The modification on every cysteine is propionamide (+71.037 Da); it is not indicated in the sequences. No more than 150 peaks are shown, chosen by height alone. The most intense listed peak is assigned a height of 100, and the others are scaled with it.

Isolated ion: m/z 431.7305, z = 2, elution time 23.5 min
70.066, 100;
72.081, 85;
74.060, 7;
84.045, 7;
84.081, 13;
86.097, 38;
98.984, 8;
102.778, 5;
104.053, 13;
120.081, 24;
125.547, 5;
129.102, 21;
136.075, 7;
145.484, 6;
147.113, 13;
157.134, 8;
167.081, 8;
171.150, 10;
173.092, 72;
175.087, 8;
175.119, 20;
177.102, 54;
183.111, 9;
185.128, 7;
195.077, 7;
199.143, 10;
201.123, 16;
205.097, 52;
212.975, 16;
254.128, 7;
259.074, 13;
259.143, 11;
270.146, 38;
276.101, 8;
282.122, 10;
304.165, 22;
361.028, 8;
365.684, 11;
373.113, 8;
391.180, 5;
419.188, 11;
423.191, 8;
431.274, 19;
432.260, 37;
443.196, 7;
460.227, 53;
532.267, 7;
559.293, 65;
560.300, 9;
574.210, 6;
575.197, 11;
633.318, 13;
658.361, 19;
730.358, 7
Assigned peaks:
- 175.119: y1+ +R
- 460.227: y4+ +NGN
- 559.293: y5+ +V
- 658.361: y6+ +V
- 205.097: b2+ +GF
- 304.165: b3+ +V
- 443.196: y4-NH3+
- 177.102: a2+
- 171.150: int VV-CO
- 199.143: int VV
- 72.081: V immonium
- 120.081: F immonium
- 560.300: y5+ isotope
Sequence: GFVVNGNR
Confidence in the match: 95%
Modified residues: none | Formula: C37H59N13O11 | Explained intensity: 40% | Bond coverage: 4 of 7 | Protein: NADH dehydrogenase [ubiquinone] 1 alpha subcomplex assembly factor 3 (NDUFAF3, Q2HJI2) | Position in protein: 67-74 | Organism: Bos taurus | Observed mass: 861.446 Da

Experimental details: Taxon: Bos taurus. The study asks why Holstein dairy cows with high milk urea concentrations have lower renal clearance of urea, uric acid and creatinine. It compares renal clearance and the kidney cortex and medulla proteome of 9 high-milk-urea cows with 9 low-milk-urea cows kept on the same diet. Recorded for this sample: strain: German Holstein; material: kidney cortex and medulla; medium: total mixed ration, 15% crude protein. The protease used was trypsin. Instrument = Q Exactive HF.